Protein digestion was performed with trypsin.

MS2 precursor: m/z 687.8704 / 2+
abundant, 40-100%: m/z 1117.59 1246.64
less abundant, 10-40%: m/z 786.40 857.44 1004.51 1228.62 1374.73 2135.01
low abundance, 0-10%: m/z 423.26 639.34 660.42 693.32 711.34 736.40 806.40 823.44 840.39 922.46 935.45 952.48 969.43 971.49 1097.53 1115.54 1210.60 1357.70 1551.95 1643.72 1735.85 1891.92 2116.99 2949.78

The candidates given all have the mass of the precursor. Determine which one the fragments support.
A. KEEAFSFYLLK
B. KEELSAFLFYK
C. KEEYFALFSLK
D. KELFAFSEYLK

D, peptide KELFAFSEYLK. Looking at matched b and y ions, we get 4 for A, 3 for B, 4 for C and 12 for D.

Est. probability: 0.99
Fragment annotation:
mz,ion
423.26,y3
639.34,y5
736.40,b6
786.40,y6
806.40,b7-NH3
823.44,b7
857.44,y7
935.45,b8-NH3
952.48,b8
1004.51,y8
1097.53,b9-H2O
1115.54,b9
1117.59,y9
1210.60,b10-H2O
1228.62,b10
1246.64,y10
1374.73,precursor